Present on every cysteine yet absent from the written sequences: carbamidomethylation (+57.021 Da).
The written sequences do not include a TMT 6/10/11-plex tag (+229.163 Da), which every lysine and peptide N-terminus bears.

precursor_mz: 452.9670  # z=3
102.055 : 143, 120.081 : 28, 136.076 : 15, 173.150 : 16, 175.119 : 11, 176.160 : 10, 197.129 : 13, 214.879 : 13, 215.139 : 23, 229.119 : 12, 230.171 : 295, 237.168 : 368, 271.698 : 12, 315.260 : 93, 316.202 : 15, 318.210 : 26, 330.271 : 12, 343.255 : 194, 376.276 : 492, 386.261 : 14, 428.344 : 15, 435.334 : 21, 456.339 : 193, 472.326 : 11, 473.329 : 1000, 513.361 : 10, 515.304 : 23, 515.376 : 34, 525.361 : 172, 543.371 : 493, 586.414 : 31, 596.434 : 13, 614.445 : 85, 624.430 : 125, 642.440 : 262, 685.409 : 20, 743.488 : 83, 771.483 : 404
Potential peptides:
1) ILSVELPK 99%
Modified residues: only the fixed ones
Bond coverage: 7 of 7
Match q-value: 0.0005
Species: Homo sapiens
Assignments: 376.28 [y1 +K], 473.33 [y2 +P], 237.17 [y2^2], 586.41 [y3 +L], 343.26 [b1 +I], 456.34 [b2 +L], 543.37 [b3 +S], 642.44 [b4 +V], 771.48 [b5 +E], 525.36 [b3-H2O], 624.43 [b4-H2O], 315.26 [a1], 428.34 [a2], 515.38 [a3], 614.45 [a4], 743.49 [a5], 229.12 [internal-VE], 102.06 [imm E], 230.17 [intact tag]

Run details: Material from Homo sapiens was analysed. Conditions of this sample: strain: iPSC line with NKX2-1 GFP and SFTPC tdTomato reporters; material: iPSC-derived alveolar epithelial type 2 cells; genotype: doxycycline-inducible KRAS G12D in AAVS1; extract: whole proteome; tmt mix: doxycycline vs vehicle. The protein sample was treated with trypsin for digestion. Instrument = Q Exactive HF-X. Fragment peaks have been charge-reduced to 1+ wherever their charge could be determined.